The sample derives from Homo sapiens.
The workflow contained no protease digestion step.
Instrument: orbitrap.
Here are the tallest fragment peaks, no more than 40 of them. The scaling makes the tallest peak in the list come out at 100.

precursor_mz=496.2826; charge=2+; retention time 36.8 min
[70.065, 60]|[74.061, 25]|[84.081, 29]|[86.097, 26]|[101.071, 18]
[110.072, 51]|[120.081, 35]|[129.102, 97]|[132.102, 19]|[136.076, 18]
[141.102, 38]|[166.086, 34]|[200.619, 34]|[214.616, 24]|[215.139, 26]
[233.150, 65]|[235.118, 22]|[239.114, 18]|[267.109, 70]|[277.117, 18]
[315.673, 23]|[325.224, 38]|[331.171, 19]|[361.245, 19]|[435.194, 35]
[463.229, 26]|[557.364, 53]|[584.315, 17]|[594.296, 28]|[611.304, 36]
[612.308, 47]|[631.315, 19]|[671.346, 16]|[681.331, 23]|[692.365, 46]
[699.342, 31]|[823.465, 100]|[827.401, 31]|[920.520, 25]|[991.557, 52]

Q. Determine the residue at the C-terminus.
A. Leucine or isoleucine (L/I)

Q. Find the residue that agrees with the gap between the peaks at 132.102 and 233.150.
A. The distance between the peaks is 101.048, which fits the residue mass of threonine (T), 101.048.

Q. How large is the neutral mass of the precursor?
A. First m/z − 1.00728, then × 2: 990.551 Da.

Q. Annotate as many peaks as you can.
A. [(132.102, "y1+"), (233.150, "y2+"), (361.245, "y3+"), (557.364, "y5+"), (823.465, "y7+"), (920.520, "y8+"), (435.194, "b4+"), (631.315, "b6+"), (215.139, "y2-H2O+"), (141.102, "a2+"), (991.557, "prec+"), (325.224, "PVK internal"), (463.229, "HEPV internal"), (70.065, "immonium P"), (74.061, "immonium T"), (84.081, "immonium K-NH3"), (86.097, "immonium L/I"), (110.072, "immonium H")]

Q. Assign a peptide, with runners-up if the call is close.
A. APHEPVKTL (0.99)

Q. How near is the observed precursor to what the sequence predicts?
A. Using the theoretical m/z of 496.2822, one obtains an error of +0.8 ppm.

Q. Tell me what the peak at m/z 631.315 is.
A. The peak at m/z 631.315 is b6+: the first 6 residues (APHEPV), charge 1+.